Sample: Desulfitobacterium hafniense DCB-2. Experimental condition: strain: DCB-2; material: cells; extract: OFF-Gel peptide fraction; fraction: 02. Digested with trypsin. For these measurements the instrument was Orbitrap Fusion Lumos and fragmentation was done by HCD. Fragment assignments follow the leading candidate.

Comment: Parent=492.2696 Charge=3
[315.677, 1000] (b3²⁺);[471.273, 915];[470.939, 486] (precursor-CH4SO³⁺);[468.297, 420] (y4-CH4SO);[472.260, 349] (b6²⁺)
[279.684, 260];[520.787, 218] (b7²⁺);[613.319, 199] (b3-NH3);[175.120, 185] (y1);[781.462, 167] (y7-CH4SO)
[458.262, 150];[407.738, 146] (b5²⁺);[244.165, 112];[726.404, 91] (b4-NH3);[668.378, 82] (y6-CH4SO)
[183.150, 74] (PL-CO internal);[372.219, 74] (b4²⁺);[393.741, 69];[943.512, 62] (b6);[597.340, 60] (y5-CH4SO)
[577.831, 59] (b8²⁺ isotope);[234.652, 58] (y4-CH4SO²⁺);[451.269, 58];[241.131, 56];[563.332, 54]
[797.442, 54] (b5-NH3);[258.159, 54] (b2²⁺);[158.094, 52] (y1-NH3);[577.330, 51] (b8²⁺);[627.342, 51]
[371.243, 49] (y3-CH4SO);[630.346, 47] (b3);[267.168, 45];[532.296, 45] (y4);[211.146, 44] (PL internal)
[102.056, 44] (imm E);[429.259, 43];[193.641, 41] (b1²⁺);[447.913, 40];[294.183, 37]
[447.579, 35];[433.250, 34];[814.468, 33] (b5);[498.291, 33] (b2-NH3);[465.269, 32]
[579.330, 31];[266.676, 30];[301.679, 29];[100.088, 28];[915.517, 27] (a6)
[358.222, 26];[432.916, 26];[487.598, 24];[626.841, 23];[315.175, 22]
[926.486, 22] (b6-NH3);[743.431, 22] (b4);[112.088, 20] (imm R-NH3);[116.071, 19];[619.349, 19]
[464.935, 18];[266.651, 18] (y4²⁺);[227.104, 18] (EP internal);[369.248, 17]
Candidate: [TMT6plex]-REDLAEPLM[Oxidation]R
Assignment confidence: 99%
Mods: a TMT 6/10/11-plex tag on the N-terminus and oxidation on M9; Chemical formula: C59[13C]4H108N17[15N]O20S; Calculated monoisotopic mass: 1473.7813 Da; Cleavages seen: 9 of 9; From protein: UTP--glucose-1-phosphate uridylyltransferase (Dhaf_4514, B8FWL7); Location: 275-284